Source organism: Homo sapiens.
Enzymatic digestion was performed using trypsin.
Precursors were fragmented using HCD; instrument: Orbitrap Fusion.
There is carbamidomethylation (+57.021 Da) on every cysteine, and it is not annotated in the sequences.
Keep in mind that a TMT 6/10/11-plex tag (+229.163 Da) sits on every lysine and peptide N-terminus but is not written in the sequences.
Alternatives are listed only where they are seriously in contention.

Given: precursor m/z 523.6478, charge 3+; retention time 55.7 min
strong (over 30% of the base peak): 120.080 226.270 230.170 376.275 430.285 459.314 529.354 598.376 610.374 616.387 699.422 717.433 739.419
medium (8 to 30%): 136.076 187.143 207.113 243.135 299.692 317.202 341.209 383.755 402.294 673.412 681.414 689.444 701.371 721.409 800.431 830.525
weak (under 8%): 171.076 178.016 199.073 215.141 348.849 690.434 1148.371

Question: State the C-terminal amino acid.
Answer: Lysine (K).

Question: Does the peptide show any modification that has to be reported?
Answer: No, nothing to report.

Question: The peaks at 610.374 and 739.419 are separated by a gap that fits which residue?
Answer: The residue matching the gap of 129.045 is glutamate (E), residue mass 129.043.

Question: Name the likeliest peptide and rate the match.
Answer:
  SIVSTLESFK (confidence 0.99)

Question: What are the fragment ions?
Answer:
| m/z | ion |
|---|---|
| 376.275 | y1 +K |
| 610.374 | y3 +SF |
| 739.419 | y4 +E |
| 317.202 | b1 +S |
| 430.285 | b2 +I |
| 529.354 | b3 +V |
| 616.387 | b4 +S |
| 717.433 | b5 +T |
| 830.525 | b6 +L |
| 721.409 | y4-18 |
| 598.376 | b4-18 |
| 699.422 | b5-18 |
| 402.294 | a2 |
| 187.143 | internal TL-28 |
| 215.141 | internal TL |
| 243.135 | internal LE |
| 120.080 | immonium F |
| 230.170 | whole tag |

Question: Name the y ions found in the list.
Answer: y1, y3 and y4.